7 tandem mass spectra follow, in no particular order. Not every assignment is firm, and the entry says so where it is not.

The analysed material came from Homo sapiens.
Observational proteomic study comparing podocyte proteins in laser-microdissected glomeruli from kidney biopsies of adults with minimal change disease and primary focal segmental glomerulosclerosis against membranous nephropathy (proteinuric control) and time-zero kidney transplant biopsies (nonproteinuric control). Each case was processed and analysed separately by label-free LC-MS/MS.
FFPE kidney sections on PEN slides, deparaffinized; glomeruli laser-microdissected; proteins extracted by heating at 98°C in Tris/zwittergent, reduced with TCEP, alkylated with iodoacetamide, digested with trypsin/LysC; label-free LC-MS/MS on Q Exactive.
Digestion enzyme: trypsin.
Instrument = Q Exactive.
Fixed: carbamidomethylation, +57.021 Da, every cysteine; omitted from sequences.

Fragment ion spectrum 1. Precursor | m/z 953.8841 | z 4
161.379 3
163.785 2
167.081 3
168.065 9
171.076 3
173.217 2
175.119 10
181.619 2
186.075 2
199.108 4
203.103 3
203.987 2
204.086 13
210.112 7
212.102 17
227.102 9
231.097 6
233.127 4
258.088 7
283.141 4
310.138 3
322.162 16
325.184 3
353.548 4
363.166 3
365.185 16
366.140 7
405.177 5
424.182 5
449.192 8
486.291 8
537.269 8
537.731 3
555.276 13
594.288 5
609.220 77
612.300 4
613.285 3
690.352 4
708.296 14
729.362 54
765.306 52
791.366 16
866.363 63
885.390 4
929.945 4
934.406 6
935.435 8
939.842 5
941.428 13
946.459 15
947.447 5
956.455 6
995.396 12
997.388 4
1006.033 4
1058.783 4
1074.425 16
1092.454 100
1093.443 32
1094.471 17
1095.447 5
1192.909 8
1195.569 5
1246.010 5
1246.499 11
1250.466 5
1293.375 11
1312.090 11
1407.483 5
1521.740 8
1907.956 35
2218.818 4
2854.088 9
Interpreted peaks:
175.119 y1
199.108 internal-TP
203.103 a2
212.102 internal-PN
227.102 internal-PE
231.097 b2
258.088 internal-PC
310.138 b3-H2O
325.184 internal-PNL
405.177 internal-GPYS
424.182 b4-H2O
449.192 y3
537.269 b5-H2O
537.731 y9-H2O++
555.276 b5
594.288 b6-H2O
609.220 y4
612.300 b6
708.296 y5
765.306 y6
866.363 y7
941.428 b9-H2O
995.396 y8
997.388 y17++
1074.425 y9-H2O
1092.454 y9
1192.909 y20++
2854.088 y24
Shortlist: {"ETPNLGPYSPCVLCACN[Deamidated]GHSETCDPETGVCNCR": 0.80}

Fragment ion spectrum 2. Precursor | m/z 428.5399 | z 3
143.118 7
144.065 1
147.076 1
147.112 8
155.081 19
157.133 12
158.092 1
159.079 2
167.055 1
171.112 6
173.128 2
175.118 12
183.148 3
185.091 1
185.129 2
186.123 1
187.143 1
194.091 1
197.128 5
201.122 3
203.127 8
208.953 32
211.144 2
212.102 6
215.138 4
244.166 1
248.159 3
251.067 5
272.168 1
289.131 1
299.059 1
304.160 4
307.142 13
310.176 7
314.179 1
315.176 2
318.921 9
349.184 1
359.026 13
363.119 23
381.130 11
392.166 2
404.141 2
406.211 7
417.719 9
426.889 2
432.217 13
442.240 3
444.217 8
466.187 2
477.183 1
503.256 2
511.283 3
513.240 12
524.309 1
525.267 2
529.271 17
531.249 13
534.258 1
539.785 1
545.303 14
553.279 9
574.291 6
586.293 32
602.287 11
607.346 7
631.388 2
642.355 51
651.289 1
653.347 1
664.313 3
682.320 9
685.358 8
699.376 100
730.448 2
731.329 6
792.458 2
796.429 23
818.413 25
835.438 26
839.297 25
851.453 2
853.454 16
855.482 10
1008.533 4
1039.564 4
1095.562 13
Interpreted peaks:
147.112 y1
158.092 b3++
289.131 y2-H2O
307.142 y2
315.176 b3
406.211 y3
444.217 b4
503.256 a5
513.240 b5-H2O
531.249 b5
553.279 y4
574.291 a6
602.287 b6
664.313 y5-H2O
682.320 y5
731.329 b7
Shortlist: {"RTGESAEFVCK": 0.90}
Chemical formula: C53H86N16O19S; Explained intensity: 15%; Protein: Complement factor H-related protein 1 (CFHR1, Q03591); Order taken from the database: R1-G3

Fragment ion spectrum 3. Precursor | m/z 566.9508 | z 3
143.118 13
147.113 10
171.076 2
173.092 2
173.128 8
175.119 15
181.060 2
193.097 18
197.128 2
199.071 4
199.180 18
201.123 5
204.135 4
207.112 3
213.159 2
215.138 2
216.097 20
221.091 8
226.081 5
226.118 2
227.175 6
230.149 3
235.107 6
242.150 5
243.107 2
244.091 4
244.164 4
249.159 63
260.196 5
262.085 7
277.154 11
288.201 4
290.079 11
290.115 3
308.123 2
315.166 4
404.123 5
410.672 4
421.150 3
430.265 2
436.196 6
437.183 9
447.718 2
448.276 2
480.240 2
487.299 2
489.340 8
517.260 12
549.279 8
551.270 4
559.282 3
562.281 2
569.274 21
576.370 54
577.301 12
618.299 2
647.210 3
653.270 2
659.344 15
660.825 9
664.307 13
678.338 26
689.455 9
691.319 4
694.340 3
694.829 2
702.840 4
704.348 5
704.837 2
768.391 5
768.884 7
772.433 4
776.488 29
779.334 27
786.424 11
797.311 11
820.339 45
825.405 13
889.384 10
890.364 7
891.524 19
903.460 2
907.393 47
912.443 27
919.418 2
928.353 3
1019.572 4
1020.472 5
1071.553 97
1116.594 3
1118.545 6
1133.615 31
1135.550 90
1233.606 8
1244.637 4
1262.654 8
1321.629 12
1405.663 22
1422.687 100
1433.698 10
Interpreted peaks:
147.113 y1
249.159 a2
260.196 y2
277.154 b2
404.123 internal-CEN
430.265 internal-ISSK[Methyl]
437.183 b3
489.340 y4
576.370 y5
689.455 y6
702.840 y12-H2O++
768.391 y13++
776.488 y7
1019.572 y9
1116.594 y10-NH3
1133.615 y10
1244.637 y11-H2O
1262.654 y11
1405.663 y12-NH3
1422.687 y12
Shortlist: {"YICENQDSISSK[Methyl]LK": 0.85}
Chemical formula: C72H119N19O26S; Explained intensity: 32%; Protein: Albumin (ALB, P02768); Order taken from the database: Q6-D7, S11-K12

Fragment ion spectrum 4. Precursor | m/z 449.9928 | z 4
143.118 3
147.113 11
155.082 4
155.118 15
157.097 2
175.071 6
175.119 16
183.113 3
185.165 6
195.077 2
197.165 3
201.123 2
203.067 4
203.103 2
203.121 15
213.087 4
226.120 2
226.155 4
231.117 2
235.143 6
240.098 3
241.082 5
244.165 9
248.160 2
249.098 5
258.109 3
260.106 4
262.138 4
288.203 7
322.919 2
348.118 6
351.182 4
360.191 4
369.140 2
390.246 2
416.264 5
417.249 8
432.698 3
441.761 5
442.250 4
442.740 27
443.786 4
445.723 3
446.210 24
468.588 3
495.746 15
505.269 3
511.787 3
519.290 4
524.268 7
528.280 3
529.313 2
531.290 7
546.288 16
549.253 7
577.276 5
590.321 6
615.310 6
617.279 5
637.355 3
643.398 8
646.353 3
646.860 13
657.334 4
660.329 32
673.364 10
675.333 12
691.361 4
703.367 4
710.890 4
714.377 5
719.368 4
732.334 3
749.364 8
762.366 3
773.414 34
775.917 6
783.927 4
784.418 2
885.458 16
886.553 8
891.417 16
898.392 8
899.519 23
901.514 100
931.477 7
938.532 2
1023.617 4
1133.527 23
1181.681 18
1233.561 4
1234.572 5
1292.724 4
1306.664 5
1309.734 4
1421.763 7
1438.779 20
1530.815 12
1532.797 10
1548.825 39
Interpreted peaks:
147.113 y1
203.121 a2
226.155 y2-H2O
231.117 b2
244.165 y2
443.786 y7++
646.860 y11-NH3++
710.890 y12-H2O++
783.927 y13++
886.553 y7
1023.617 y8
1181.681 y10
1292.724 y11-NH3
1309.734 y11
1421.763 y12-NH3
1438.779 y12
1548.825 y13-H2O
Shortlist: {"VMQEQGTHPKFQK[Methyl]PK": 0.65, "VMQEQGTHPK[Methyl]FQKPK": 0.20}
The doubt is over which residue is modified.
Protein: Myosin-9 (MYH9, P35579)

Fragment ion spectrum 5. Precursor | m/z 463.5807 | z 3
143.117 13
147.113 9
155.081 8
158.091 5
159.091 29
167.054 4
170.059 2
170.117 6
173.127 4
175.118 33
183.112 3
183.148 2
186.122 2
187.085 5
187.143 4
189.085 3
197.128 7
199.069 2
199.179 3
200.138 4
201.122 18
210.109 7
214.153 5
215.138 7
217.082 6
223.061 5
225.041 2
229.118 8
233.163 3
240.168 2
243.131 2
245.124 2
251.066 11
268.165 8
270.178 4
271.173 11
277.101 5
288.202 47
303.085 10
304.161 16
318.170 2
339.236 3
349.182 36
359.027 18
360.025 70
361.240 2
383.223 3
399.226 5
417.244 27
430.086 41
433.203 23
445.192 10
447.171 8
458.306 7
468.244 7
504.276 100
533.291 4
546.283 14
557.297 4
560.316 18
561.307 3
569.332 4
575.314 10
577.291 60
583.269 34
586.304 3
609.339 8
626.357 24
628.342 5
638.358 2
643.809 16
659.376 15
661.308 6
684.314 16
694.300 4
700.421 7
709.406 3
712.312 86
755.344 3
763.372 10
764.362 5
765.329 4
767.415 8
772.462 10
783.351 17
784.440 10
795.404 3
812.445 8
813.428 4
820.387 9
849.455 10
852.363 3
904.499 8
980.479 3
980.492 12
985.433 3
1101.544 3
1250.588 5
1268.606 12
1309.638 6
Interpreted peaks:
158.091 y1-NH3
159.091 W immonium
175.118 y1
197.128 b2-NH3
214.153 b2
245.124 y2-NH3
349.182 y3
569.332 b5
577.291 y5
609.339 b6-NH3
626.357 b6
763.372 y6
784.440 a7
795.404 b7-NH3
812.445 b7
820.387 y7
Shortlist: {"AK[Methyl]INQGWLDSSR": 0.85}
Chemical formula: C60H97N19O19; Explained intensity: 21%; Protein: Fermitin family homolog 2 (FERMT2, Q96AC1); Order taken from the database: A1-K2, I3-Q5, L8-D9

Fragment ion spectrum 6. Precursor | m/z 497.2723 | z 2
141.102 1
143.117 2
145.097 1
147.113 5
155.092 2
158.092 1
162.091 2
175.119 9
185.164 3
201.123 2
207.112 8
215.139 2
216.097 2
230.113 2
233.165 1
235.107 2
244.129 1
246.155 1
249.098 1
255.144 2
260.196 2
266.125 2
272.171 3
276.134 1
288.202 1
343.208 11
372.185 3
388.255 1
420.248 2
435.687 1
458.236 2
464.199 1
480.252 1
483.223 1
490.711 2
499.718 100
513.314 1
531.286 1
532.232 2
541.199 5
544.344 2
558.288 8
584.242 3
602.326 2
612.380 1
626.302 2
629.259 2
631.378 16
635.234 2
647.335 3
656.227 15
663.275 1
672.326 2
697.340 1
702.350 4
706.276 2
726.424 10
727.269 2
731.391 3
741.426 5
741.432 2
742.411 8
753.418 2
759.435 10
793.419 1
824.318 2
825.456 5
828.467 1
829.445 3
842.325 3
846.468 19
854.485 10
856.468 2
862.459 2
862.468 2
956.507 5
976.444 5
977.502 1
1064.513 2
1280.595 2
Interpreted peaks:
147.113 y1
207.112 a2
235.107 b2
260.196 y2
372.185 internal-QSK[Formyl]
388.255 y3
544.344 y4
631.378 y5
741.426 y6-H2O
742.411 y6-NH3
759.435 y6
829.445 y7-NH3
846.468 y7
Shortlist: {"FSQSK[Formyl]QLK": 0.90}
Chemical formula: C44H72N12O14; Explained intensity: 23%; Protein: Neprilysin (MME, P08473); Order taken from the database: none

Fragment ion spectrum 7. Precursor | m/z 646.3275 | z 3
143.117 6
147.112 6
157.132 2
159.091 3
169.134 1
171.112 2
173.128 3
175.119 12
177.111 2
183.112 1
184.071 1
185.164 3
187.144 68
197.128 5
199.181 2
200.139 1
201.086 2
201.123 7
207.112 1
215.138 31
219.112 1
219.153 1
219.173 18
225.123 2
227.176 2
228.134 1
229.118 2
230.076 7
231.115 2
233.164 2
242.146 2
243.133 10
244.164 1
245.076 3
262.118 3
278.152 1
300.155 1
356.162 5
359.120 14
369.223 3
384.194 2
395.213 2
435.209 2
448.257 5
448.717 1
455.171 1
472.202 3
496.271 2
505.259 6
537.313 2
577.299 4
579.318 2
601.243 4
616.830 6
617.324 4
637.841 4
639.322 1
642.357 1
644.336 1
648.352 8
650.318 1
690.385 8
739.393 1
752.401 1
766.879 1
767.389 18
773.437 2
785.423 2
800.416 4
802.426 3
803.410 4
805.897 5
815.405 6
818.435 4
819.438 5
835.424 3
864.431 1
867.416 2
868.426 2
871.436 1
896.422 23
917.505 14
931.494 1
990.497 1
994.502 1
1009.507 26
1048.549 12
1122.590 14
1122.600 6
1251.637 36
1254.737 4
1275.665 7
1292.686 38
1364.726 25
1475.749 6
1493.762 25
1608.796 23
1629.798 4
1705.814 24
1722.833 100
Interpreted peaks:
175.119 y1
187.144 a2
197.128 b2-H2O
199.181 internal-II-CO
200.139 internal-LN-CO
215.138 b2
219.112 y3++
225.123 internal-EL-H2O
227.176 internal-II
228.134 internal-LN
230.076 internal-ND
243.133 internal-EL
245.076 internal-DE
300.155 internal-IEG
359.120 internal-NDE
384.194 y6++
448.717 y7++
472.202 internal-LNDE
505.259 y8++
579.318 y4
617.324 y10-H2O++
767.389 y6
815.405 b14-H2O++
896.422 y7
1009.507 y8
1122.600 y9
1251.637 y10
1364.726 y11
1475.749 y12-H2O
1493.762 y12
1608.796 y13
1629.798 b14-H2O
1705.814 y14-NH3
1722.833 y14
Shortlist: {"TLNDELEIIEGMK[Methyl]FDR": 0.75, "TLNDELEIIEGMKFD[Methyl]R": 0.10}
The doubt is over which residue is modified.
Protein: 60 kDa heat shock protein, mitochondrial (HSPD1, P10809)